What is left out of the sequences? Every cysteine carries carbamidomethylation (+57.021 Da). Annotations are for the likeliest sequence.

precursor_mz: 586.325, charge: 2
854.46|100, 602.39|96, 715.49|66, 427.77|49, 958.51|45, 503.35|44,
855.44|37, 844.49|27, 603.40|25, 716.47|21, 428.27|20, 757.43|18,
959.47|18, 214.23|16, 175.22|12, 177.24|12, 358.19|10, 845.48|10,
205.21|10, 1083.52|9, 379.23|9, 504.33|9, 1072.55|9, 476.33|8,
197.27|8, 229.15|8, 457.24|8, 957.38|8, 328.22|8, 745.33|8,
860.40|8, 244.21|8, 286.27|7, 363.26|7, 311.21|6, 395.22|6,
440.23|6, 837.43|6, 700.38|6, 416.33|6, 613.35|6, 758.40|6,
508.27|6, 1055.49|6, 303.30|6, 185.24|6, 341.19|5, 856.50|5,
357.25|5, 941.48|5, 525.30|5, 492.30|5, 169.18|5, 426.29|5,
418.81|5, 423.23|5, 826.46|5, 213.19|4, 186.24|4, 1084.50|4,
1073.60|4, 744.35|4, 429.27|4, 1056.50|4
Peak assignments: 175.22 y1 +R; 303.30 y2 +Q; 416.33 y3 +I; 503.35 y4 +S; 602.39 y5 +V; 715.49 y6 +I; 358.19 y6^2; 844.49 y7 +E; 958.51 y8 +N; 1072.55 y9 +N; 214.23 b2 +VN; 328.22 b3 +N; 457.24 b4 +E; 286.27 y2-NH3; 826.46 y7-H2O; 941.48 y8-NH3; 1055.49 y9-NH3; 197.27 b2-NH3; 311.21 b3-NH3; 440.23 b4-NH3; 504.33 y4+i; 603.40 y5+i; 716.47 y6+i; 845.48 y7+i; 959.47 y8+i; 1056.50 y9-NH3+i; 1073.60 y9+i
Sequence: VNNEIVSIQR
P(correct): 0.99
Modified residues: none
Intensity explained: 53%
Bonds covered: 9 of 9
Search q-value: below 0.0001
Protein match: glutamate synthase (ferredoxin) (Tery_0466, Q119A1)
Protein's organism: Trichodesmium erythraeum
Observed mass: 1170.635 Da
Residues whose order the peaks leave open: none

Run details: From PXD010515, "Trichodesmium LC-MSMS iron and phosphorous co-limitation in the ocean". The sample comes from Trichodesmium erythraeum IMS101. Experimental condition: strain: IMS101. Enzymatic digestion was performed using trypsin. Mass spectrometer used: Orbitrap Fusion. Expect fragment mass errors of up to 0.5 m/z.